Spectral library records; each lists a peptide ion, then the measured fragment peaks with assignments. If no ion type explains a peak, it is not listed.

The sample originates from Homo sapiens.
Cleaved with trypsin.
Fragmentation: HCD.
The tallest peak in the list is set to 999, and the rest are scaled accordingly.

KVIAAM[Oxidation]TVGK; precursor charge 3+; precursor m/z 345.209
129.104;682 y1-H2O
130.088;153 y1-NH3
147.115;192 y1
185.131;112 internal IA
185.167;194 internal VI-CO
186.126;170 y2-H2O
187.110;65 y2-NH3
204.137;999 y2
211.147;97 b2-NH3
213.162;73 internal VI
303.206;405 y3
323.248;99 b3-H2O
324.231;69 b3-NH3
341.259;166 b3
384.302;97 a4
386.244;89 y4-H2O
395.270;103 b4-NH3
404.255;458 y4
412.298;416 b4
455.339;130 a5
483.335;860 b5
487.294;87 y5-CH4SO
533.284;129 y5-H2O
551.293;122 y5
604.317;60 y6-H2O
629.369;83 y7-CH4SO
675.358;113 y7-H2O
Posterior probability: 99%

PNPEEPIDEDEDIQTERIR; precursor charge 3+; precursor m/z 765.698
175.120;48 y1
184.107;216 a2
199.107;79 internal PE-CO
212.103;684 b2
227.103;205 internal PE
356.145;180 internal PEE
458.271;119 y7²⁺
580.302;103 y9²⁺
695.331;163 y17³⁺
695.667;285 y17³⁺+i
702.342;167 y11²⁺
759.848;86 y12²⁺
760.357;90 b7-NH3
816.393;44 y13²⁺
864.923;833 y14²⁺
915.528;84 y7
920.431;105 y15-H2O²⁺
929.450;225 y15²⁺
993.955;87 y16²⁺
994.456;130 y16²⁺+i
1042.494;999 y17²⁺
Posterior probability: 99%